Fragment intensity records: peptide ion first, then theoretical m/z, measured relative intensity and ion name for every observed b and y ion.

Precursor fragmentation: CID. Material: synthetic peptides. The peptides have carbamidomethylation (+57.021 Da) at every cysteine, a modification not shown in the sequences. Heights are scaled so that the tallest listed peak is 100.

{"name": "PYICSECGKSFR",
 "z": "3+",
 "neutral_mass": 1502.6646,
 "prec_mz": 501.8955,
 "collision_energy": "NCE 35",
 "ms2": {"161.597": [1, "y2^2"],"175.119": [1, "y1"],"205.113": [8, "y3^2"],"261.123": [16, "b2"],"269.161": [1, "y4^2"],"297.672": [1, "y5^2"],"322.187": [1, "y2"],"374.207": [4, "b3"],"377.687": [10, "y6^2"],"409.219": [5, "y3"],"442.208": [2, "y7^2"],"485.724": [8, "y8^2"],"534.238": [2, "b4"],"537.314": [2, "y4"],"548.234": [1, "b9^2"],"565.740": [42, "y9^2"],"591.750": [1, "b10^2"],"594.336": [4, "y5"],"621.270": [2, "b5"],"622.282": [100, "y10^2"],"665.284": [1, "b11^2"],"703.813": [48, "y11^2"],"750.313": [2, "b6"],"754.366": [3, "y6"],"883.409": [1, "y7"],"910.343": [1, "b7"],"967.365": [1, "b8"],"970.441": [3, "y8"],"1095.460": [1, "b9"],"1130.472": [1, "y9"]}}

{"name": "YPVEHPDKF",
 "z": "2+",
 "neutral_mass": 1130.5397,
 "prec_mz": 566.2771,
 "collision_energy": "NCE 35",
 "ms2": {"166.086": [2, "y1"],"261.123": [10, "b2"],"294.181": [10, "y2"],"322.164": [1, "y5^2"],"360.192": [6, "b3"],"362.177": [1, "b6^2"],"386.685": [1, "y6^2"],"409.208": [3, "y3"],"419.690": [9, "b7^2"],"436.219": [12, "y7^2"],"483.738": [88, "b8^2"],"484.745": [100, "y8^2"],"489.234": [14, "b4"],"506.261": [34, "y4"],"626.293": [42, "b5"],"643.320": [14, "y5"],"723.346": [2, "b6"],"772.362": [14, "y6"],"838.373": [27, "b7"],"871.431": [28, "y7"],"966.468": [7, "b8"],"968.484": [9, "y8"]}}

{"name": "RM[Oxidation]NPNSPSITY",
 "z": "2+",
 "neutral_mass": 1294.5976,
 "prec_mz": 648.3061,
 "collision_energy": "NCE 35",
 "ms2": {"182.081": [1, "y1"],"283.129": [29, "y2"],"304.144": [2, "b2"],"315.145": [1, "b5^2"],"358.661": [1, "b6^2"],"396.213": [2, "y3"],"407.187": [1, "b7^2"],"418.187": [8, "b3"],"450.703": [1, "b8^2"],"483.245": [1, "y4"],"507.245": [12, "b9^2"],"515.240": [1, "b4"],"557.769": [100, "b10^2"],"580.298": [39, "y5"],"629.282": [7, "b5"],"667.330": [4, "y6"],"716.314": [47, "b6"],"781.373": [1, "y7"],"813.367": [1, "b7"],"878.425": [6, "y8"],"900.399": [5, "b8"],"992.468": [2, "y9"],"1013.483": [52, "b9"],"1114.531": [4, "b10"],"1139.504": [1, "y10"]}}

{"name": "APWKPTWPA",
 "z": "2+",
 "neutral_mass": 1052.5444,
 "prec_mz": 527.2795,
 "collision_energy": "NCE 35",
 "ms2": {"169.097": [3, "b2"],"187.108": [50, "y2"],"242.139": [1, "b4^2"],"341.190": [1, "b6^2"],"350.195": [1, "y6^2"],"355.176": [8, "b3"],"373.187": [5, "y3"],"434.229": [10, "b7^2"],"443.235": [21, "y7^2"],"482.756": [46, "b8^2"],"491.761": [82, "y8^2"],"571.287": [11, "y5"],"580.324": [1, "b5"],"681.372": [4, "b6"],"699.382": [19, "y6"],"867.451": [100, "b7"],"885.462": [24, "y7"],"964.504": [1, "b8"],"982.515": [1, "y8"]}}

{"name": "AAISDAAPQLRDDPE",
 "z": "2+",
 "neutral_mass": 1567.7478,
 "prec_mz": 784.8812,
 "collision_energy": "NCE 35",
 "ms2": {"245.113": [11, "y2"],"256.166": [1, "b3"],"343.198": [1, "b4"],"360.140": [2, "y3"],"458.225": [4, "b5"],"475.167": [1, "y4"],"485.235": [2, "y8^2"],"520.754": [1, "y9^2"],"529.262": [6, "b6"],"547.801": [1, "b11^2"],"556.273": [1, "y10^2"],"600.299": [23, "b7"],"605.315": [1, "b12^2"],"631.268": [16, "y5"],"657.302": [6, "y12^2"],"662.828": [4, "b13^2"],"697.352": [1, "b8"],"711.355": [6, "b14^2"],"713.844": [7, "y13^2"],"744.352": [6, "y6"],"749.363": [1, "y14^2"],"825.410": [3, "b9"],"872.411": [2, "y7"],"938.494": [10, "b10"],"969.464": [100, "y8"],"1040.501": [24, "y9"],"1094.595": [5, "b11"],"1111.538": [8, "y10"],"1209.622": [4, "b12"],"1226.565": [4, "y11"],"1313.597": [5, "y12"],"1324.649": [42, "b13"],"1426.681": [1, "y13"]}}

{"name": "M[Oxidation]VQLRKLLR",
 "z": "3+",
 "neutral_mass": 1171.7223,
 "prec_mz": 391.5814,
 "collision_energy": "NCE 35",
 "ms2": {"144.605": [1, "y2^2"],"201.147": [5, "y3^2"],"247.111": [15, "b2"],"322.681": [4, "b5^2"],"375.170": [21, "b3"],"386.729": [1, "b6^2"],"399.787": [100, "y6^2"],"401.287": [55, "y3"],"443.271": [14, "b7^2"],"463.817": [6, "y7^2"],"488.254": [10, "b4"],"499.813": [9, "b8^2"],"513.351": [80, "y8^2"],"529.382": [18, "y4"],"644.355": [3, "b5"],"685.483": [1, "y5"],"772.450": [1, "b6"],"798.567": [1, "y6"],"885.534": [1, "b7"]}}

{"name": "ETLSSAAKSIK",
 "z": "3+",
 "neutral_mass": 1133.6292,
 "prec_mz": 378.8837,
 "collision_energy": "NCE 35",
 "ms2": {"147.113": [1, "y1"],"174.118": [1, "y3^2"],"231.098": [1, "b2"],"238.166": [1, "y4^2"],"260.197": [1, "y2"],"273.684": [2, "y5^2"],"309.203": [23, "y6^2"],"344.182": [1, "b3"],"347.229": [1, "y3"],"352.719": [31, "y7^2"],"394.711": [1, "b8^2"],"396.235": [100, "y8^2"],"431.214": [1, "b4"],"438.227": [1, "b9^2"],"452.777": [21, "y9^2"],"475.324": [20, "y4"],"503.301": [1, "y10^2"],"518.246": [1, "b5"],"546.361": [1, "y5"],"617.398": [1, "y6"],"660.320": [1, "b7"],"704.430": [1, "y7"],"788.415": [1, "b8"],"875.447": [1, "b9"]}}

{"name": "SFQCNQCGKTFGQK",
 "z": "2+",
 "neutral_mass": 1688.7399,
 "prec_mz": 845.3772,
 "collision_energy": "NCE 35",
 "ms2": {"275.171": [6, "y2"],"332.193": [35, "y3"],"363.166": [10, "b3"],"383.216": [1, "y7^2"],"463.232": [1, "y8^2"],"479.261": [40, "y4"],"523.197": [15, "b4"],"527.261": [2, "y9^2"],"580.309": [87, "y5"],"637.240": [14, "b5"],"664.298": [47, "y11^2"],"679.784": [6, "b11^2"],"708.295": [21, "b12^2"],"708.404": [21, "y6"],"728.327": [43, "y12^2"],"765.298": [100, "b6"],"765.425": [100, "y7"],"772.324": [11, "b13^2"],"801.861": [53, "y13^2"],"925.329": [88, "b7"],"925.456": [88, "y8"],"982.351": [1, "b8"],"1053.515": [22, "y9"],"1110.446": [22, "b9"],"1167.557": [64, "y10"],"1211.493": [33, "b10"],"1327.588": [49, "y11"],"1358.562": [40, "b11"],"1415.583": [12, "b12"],"1455.647": [1, "y12"],"1543.642": [15, "b13"]}}

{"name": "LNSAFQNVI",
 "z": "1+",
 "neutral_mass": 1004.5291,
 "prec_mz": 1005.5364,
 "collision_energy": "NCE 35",
 "ms2": {"315.166": [1, "b3"],"345.213": [1, "y3"],"386.203": [1, "b4"],"473.272": [5, "y4"],"533.272": [2, "b5"],"620.340": [5, "y5"],"661.330": [8, "b6"],"691.377": [1, "y6"],"775.373": [10, "b7"],"778.409": [10, "y7"],"874.442": [100, "b8"],"892.452": [8, "y8"]}}

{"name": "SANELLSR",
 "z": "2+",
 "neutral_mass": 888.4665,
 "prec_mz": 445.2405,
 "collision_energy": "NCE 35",
 "ms2": {"159.076": [21, "b2"],"175.119": [6, "y1"],"262.151": [64, "y2"],"273.119": [4, "b3"],"366.206": [77, "y6^2"],"375.235": [66, "y3"],"402.162": [32, "b4"],"488.319": [59, "y4"],"515.246": [31, "b5"],"617.362": [31, "y5"],"628.330": [31, "b6"],"715.362": [7, "b7"],"731.405": [100, "y6"],"802.442": [2, "y7"]}}

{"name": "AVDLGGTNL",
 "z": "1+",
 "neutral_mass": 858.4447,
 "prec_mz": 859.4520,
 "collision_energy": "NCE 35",
 "ms2": {"246.145": [1, "y2"],"286.140": [7, "b3"],"347.193": [3, "y3"],"399.224": [8, "b4"],"404.214": [4, "y4"],"456.245": [14, "b5"],"461.235": [34, "y5"],"513.267": [21, "b6"],"574.320": [52, "y6"],"614.314": [94, "b7"],"689.346": [59, "y7"],"728.357": [100, "b8"],"788.415": [6, "y8"]}}

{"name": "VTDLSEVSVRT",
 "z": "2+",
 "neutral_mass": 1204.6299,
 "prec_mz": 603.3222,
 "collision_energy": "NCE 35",
 "ms2": {"201.123": [3, "b2"],"276.167": [11, "y2"],"281.171": [1, "y5^2"],"316.150": [7, "b3"],"375.235": [7, "y3"],"389.209": [1, "y7^2"],"429.234": [8, "b4"],"445.751": [1, "y8^2"],"462.267": [26, "y4"],"503.264": [1, "y9^2"],"516.266": [4, "b5"],"543.793": [100, "b10^2"],"553.788": [2, "y10^2"],"561.336": [14, "y5"],"645.309": [7, "b6"],"690.378": [14, "y6"],"744.377": [14, "b7"],"777.410": [31, "y7"],"831.409": [3, "b8"],"890.494": [5, "y8"],"930.478": [4, "b9"],"1005.521": [15, "y9"],"1086.579": [2, "b10"],"1106.569": [1, "y10"]}}

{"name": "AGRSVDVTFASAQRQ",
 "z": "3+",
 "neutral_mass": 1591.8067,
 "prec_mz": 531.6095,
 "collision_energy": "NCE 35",
 "ms2": {"216.122": [1, "y3^2"],"236.137": [1, "b5^2"],"251.640": [1, "y4^2"],"285.167": [2, "b3"],"293.651": [1, "b6^2"],"295.156": [5, "y5^2"],"303.178": [16, "y2"],"330.675": [7, "y6^2"],"343.185": [1, "b7^2"],"372.199": [1, "b4"],"393.709": [18, "b8^2"],"404.209": [18, "y7^2"],"431.236": [55, "y3"],"454.733": [6, "y8^2"],"467.243": [31, "b9^2"],"471.267": [4, "b5"],"502.273": [91, "y4"],"502.762": [91, "b10^2"],"504.267": [5, "y9^2"],"546.278": [16, "b11^2"],"561.781": [1, "y10^2"],"581.796": [26, "b12^2"],"586.294": [3, "b6"],"589.305": [66, "y5"],"611.315": [4, "y11^2"],"645.826": [33, "b13^2"],"654.831": [1, "y12^2"],"660.342": [30, "y6"],"685.363": [8, "b7"],"723.876": [100, "b14^2"],"761.392": [1, "y14^2"],"786.410": [19, "b8"],"807.411": [6, "y7"],"908.458": [2, "y8"],"933.479": [8, "b9"],"1004.516": [4, "b10"],"1091.548": [1, "b11"],"1162.585": [1, "b12"]}}

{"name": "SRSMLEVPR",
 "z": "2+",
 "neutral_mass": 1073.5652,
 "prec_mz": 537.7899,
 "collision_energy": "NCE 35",
 "ms2": {"175.119": [13, "y1"],"244.140": [9, "b2"],"272.172": [16, "y2"],"288.152": [6, "b5^2"],"307.187": [2, "y5^2"],"331.172": [3, "b3"],"352.673": [1, "b6^2"],"371.240": [72, "y3"],"402.208": [1, "b7^2"],"450.734": [1, "b8^2"],"462.213": [4, "b4"],"494.274": [6, "y8^2"],"500.283": [16, "y4"],"575.297": [7, "b5"],"613.367": [17, "y5"],"704.340": [100, "b6"],"744.407": [15, "y6"],"803.408": [49, "b7"],"831.439": [56, "y7"],"900.461": [11, "b8"]}}